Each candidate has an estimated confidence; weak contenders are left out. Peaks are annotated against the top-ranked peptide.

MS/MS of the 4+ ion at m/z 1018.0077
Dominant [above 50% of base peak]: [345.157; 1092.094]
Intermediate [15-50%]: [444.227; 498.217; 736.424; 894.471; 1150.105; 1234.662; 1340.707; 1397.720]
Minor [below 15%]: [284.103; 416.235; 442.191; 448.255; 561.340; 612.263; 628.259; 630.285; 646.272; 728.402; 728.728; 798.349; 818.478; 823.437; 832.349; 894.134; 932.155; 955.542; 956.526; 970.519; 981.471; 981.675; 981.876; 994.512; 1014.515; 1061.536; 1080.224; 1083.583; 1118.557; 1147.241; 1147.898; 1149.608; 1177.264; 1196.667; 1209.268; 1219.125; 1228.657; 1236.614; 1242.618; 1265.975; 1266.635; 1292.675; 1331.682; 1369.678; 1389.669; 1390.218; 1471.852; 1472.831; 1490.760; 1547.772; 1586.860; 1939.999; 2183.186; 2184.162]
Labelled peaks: b3 (345.157); a4 (416.235); b4 (444.227); y4 (448.255); internal-PDGID (498.217); y5 (561.340); b6 (630.285); y19 3+ (728.402); y13 2+ (736.424); y8 (818.478); y22 3+ (823.437); b8 (832.349); y24 3+ (894.134); y24 3+ 13C (894.471); y25 3+ (932.155); y9 (955.542); y17-H2O 2+ (970.519); y10 (1083.583); y19 2+ (1092.094); y31 3+ (1147.241); y20 2+ (1149.608); y20 2+ 13C (1150.105); y11 (1196.667); y33 3+ (1209.268); y22 2+ (1234.662); y35 3+ (1265.975); y24-H2O 2+ (1331.682); y24 2+ (1340.707); y25 2+ (1397.720); y13 (1471.852); y26 2+ (1490.760); y14 (1586.860); y17-H2O (1939.999); y19 (2183.186)
Call: C(+57.02)IAVGESDGSIWNPDGIDPKELEDFKLQHGSILGFPK 99%
PTMs: carbamidomethylation on C1
Theoretical neutral mass: 4067.9939 Da
Precursor mass error: +1.9 ppm
Cleavages seen: 19 of 36
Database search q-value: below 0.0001
Order taken from the database: C1-I2, G5-E6, S7-D8, G9-I11, P14-D15, G16-I17, P19-E23, F25-K26, G30-I32, G34-K37

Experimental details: Organisms in this study: Homo sapiens and Mus musculus. Protease for the digest: trypsin. Run on Q Exactive.